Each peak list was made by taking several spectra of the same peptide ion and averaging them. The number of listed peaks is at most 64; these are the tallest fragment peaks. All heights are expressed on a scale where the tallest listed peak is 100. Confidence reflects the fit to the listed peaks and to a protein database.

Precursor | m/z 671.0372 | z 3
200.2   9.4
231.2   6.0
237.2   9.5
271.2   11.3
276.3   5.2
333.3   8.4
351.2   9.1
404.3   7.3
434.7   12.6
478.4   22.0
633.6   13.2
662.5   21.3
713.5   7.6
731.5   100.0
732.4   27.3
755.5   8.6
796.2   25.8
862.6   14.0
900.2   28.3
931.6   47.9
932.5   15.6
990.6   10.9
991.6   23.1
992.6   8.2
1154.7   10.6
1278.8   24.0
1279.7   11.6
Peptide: IVHAAQLPHLSIPETEAGK (confidence 90%)
Modified residues: none | Molecular formula: C90H147N25O27 | Calculated monoisotopic mass: 2010.0898 Da | Matched intensity: 62%
Fragment matches: 404.3 is y4; 633.6 is y18+++; 713.5 is y7-H2O; 731.5 is y7; 732.4 is y7 M+1; 796.2 is y15++; 900.2 is y17++; 931.6 is y9; 932.5 is y9 M+1; 1278.8 is y12; 1279.7 is y12 M+1

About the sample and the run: The sample analysed here came from Zea mays. The fragmentation method was HCD. Fragment masses are of low resolution, good to about 0.5 m/z.